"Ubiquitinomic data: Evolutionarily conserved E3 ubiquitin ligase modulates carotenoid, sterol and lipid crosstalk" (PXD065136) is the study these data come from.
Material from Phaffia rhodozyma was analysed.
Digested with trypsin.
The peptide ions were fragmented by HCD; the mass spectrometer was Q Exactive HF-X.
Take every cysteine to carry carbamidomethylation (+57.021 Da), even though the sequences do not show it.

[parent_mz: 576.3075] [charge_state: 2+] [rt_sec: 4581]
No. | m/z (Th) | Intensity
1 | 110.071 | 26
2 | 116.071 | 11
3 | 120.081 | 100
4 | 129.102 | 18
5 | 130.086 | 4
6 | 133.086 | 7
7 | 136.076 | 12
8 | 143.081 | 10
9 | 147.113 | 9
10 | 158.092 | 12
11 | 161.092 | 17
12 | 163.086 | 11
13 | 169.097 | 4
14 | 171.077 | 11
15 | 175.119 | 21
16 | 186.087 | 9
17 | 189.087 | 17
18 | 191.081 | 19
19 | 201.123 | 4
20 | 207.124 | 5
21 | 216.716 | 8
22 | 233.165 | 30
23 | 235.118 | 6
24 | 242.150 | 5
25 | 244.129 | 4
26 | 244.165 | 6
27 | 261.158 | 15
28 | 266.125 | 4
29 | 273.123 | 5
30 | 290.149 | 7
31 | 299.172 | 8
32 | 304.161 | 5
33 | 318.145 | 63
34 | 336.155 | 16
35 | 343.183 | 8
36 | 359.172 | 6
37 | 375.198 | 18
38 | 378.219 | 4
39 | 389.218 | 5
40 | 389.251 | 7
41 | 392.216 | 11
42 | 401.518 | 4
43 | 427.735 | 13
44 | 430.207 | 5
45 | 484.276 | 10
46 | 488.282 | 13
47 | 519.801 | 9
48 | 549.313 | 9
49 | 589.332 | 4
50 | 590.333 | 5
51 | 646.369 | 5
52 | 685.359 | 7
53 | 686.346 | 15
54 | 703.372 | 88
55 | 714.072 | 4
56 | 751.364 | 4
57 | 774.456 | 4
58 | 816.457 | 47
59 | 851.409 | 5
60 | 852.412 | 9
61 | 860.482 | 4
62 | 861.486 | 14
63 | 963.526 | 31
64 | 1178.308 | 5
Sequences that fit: {"STFLQSIAER": "near certain, 99%"}
Molecular formula: C50H82N14O17 | Bonds covered: 7 of 9 | Measured neutral mass: 1150.600 Da
Labelled peaks: 120.08 -> imm F, 158.09 -> y(1)-NH3, 161.09 -> a(2), 171.08 -> b(2)-H2O, 175.12 -> y(1), 189.09 -> b(2), 201.12 -> internal-SI, 233.17 -> internal-FL-CO, 242.15 -> internal-LQ, 261.16 -> internal-FL, 304.16 -> y(2), 318.15 -> b(3)-H2O, 336.16 -> b(3), 343.18 -> y(6)-H2O^2, 375.20 -> y(3), 389.22 -> internal-FLQ, 488.28 -> y(4), 685.36 -> y(6)-H2O, 686.35 -> y(6)-NH3, 703.37 -> y(6), 816.46 -> y(7), 963.53 -> y(8)